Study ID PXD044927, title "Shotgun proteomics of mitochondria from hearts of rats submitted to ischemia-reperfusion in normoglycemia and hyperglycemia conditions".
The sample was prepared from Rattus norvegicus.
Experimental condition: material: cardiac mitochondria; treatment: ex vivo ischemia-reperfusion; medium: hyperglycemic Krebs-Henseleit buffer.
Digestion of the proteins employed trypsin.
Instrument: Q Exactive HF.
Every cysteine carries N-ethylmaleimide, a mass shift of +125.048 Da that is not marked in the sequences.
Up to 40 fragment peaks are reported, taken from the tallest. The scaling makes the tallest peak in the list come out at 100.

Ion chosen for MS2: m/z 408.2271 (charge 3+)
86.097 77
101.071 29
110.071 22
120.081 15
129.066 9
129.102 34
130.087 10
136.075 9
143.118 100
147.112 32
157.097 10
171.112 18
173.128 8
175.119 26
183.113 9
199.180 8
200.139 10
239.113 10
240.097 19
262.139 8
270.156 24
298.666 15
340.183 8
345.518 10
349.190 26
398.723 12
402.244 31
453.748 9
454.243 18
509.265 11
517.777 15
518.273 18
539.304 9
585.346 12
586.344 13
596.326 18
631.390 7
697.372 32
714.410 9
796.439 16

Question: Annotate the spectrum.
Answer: y1 (175.119), y4 (402.244), y5 (539.304), y5²⁺ (270.156), y6 (596.326), y6²⁺ (298.666), y7 (697.372), y7²⁺ (349.190), y8 (796.439), y8²⁺ (398.723), b2 (171.112), y7-H2O²⁺ (340.183), y9-H2O²⁺ (453.748), y9-NH3²⁺ (454.243), y10-H2O²⁺ (517.777), y10-NH3²⁺ (518.273), a2 (143.118), immonium L/I (86.097), immonium Q (101.071), immonium H (110.071)

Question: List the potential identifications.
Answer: {"GLQQVTGHGGLR": "confident, 99%"}

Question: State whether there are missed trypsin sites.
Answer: None present.

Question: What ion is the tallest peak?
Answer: m/z 143.118 corresponds to a2, i.e. the first 2 residues (GL), charge 1+, minus CO.

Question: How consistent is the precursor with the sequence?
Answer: The deviation from the calculated m/z of 408.2265 is +1.3 ppm.